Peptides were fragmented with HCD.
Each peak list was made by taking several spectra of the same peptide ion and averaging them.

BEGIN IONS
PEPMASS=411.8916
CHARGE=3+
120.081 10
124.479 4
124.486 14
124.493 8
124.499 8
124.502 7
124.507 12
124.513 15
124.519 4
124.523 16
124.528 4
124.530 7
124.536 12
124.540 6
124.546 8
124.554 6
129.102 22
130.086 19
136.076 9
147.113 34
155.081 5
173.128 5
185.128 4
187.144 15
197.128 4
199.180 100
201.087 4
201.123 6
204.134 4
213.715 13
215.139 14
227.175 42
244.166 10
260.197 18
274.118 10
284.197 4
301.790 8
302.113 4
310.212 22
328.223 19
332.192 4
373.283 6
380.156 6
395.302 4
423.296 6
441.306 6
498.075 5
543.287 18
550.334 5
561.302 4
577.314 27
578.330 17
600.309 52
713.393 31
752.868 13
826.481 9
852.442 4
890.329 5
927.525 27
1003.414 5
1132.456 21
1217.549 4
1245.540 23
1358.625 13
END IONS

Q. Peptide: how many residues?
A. It has 12 residues.

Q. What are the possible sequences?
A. ILT[Phospho]LLGPNGAGK - very high, 99%

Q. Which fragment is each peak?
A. y1-H2O (129.102) | y1-NH3 (130.086) | y1 (147.113) | internal GP (155.081) | a2 (199.180) | y2 (204.134) | b2 (227.175) | internal LLG (284.197) | b3-H3PO4 (310.212) | y4 (332.192) | b4-H3PO4 (423.296) | y6 (543.287) | y7 (600.309) | y8 (713.393) | y9 (826.481)